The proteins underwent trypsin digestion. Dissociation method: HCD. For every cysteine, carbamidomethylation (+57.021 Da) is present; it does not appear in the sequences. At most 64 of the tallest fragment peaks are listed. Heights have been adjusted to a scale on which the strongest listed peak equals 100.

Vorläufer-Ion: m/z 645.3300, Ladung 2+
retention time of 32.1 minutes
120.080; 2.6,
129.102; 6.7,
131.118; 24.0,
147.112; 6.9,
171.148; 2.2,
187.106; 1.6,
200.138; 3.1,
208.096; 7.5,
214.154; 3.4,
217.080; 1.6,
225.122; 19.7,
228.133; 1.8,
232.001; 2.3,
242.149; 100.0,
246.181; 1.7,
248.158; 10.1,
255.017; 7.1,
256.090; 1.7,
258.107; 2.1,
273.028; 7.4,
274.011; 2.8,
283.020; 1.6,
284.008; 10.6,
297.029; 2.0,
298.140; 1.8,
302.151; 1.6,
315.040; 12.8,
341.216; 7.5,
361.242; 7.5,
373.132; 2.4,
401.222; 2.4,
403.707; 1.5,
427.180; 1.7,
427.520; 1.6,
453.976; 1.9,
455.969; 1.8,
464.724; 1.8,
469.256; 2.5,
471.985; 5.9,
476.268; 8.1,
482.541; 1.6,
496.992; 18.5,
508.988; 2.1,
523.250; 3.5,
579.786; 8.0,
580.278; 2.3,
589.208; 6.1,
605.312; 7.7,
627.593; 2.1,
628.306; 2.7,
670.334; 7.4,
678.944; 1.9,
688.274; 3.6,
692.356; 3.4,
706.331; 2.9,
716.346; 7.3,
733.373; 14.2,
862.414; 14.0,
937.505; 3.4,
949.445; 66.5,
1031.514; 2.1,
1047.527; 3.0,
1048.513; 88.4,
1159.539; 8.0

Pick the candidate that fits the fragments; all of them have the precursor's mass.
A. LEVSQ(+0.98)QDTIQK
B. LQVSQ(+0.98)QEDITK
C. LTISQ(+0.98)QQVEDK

B, LQVSQ(+0.98)QEDITK.

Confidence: 98%
Peak assignments:
- 242.149: b2
- 1048.513: y9
- 949.445: y8
- 225.122: b2-NH3
- 733.373: y6
- 862.414: y7
- 248.158: y2
- 476.268: y4
- 1159.539: y10-NH3
- 579.786: y10-H2O²⁺
- 605.312: y5
- 341.216: b3
- 361.242: y3
- 716.346: y6-NH3
- 147.112: y1
- 129.102: y1-H2O
- 214.154: a2
- 200.138: internal QV-CO
- 373.132: internal QED
- 580.278: y10-NH3²⁺
- 258.107: internal Q(+0.98)Q
- 228.133: internal QV
- 217.080: internal SQ(+0.98)
- 187.106: internal VS